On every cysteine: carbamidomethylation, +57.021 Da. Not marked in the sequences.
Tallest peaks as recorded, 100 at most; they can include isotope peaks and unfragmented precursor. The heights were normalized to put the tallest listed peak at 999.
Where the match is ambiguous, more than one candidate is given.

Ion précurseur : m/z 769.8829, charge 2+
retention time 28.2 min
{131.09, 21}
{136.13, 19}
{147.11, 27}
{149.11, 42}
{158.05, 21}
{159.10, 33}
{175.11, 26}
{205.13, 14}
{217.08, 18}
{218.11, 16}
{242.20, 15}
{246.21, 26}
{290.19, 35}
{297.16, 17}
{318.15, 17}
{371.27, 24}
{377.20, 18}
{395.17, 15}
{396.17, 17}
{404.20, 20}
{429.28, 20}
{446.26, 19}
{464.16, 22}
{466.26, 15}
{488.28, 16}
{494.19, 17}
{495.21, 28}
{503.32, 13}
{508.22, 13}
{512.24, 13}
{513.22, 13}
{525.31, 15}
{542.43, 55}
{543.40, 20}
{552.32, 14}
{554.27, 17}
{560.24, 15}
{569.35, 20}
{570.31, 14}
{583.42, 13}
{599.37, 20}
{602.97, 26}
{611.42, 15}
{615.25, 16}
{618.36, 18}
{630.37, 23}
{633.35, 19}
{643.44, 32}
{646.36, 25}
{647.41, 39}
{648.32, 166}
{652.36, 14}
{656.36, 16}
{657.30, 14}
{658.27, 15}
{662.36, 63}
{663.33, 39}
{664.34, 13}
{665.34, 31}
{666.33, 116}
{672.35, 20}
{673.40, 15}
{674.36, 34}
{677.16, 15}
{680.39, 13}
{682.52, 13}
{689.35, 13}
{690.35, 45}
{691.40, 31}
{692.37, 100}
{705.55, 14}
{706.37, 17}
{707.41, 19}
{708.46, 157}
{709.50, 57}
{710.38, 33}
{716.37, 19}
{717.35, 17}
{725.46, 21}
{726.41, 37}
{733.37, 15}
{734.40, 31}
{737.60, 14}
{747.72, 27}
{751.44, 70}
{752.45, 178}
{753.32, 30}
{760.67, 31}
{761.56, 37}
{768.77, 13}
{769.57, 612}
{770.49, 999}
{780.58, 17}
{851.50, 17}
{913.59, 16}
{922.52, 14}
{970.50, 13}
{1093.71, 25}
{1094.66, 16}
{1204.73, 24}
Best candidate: WMQGNAAHTPAQVK - high
Calculated monoisotopic mass: 1537.7460 Da; Precursor error: +3.4 ppm; Explained intensity: 9%; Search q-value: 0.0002; Source protein: Uncharacterized protein (Tb09.211.3630, Q38DE6); Protein positions: 149-162
Labelled peaks: 542.43 y5, 290.19 a2, 643.44 y6, 147.11 y1, 246.21 y2, 1093.71 y11, 543.40 y5 13C, 599.37 b5-18, 429.28 b3-17, 446.26 b3, 851.50 y8, 318.15 b2, 780.58 y7, 1094.66 y11 13C, 525.31 y5-17, 611.42 y12(2+), 922.52 y9, 583.42 b11(2+), 503.32 b4

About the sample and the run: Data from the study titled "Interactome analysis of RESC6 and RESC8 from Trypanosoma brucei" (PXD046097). The analysed material came from Trypanosoma brucei. Recorded for this sample: strain: procyclic form 29-13; material: mitochondrial extract; extract: streptavidin pulldown of biotinylated proteins; genotype: RESC8-TurboID, RESC14 RNAi. Digestion: trypsin. Mass spectrometer: Orbitrap Fusion Lumos. Fragmentation method: HCD. Fragments were measured at unit resolution, so match them within 0.5 m/z.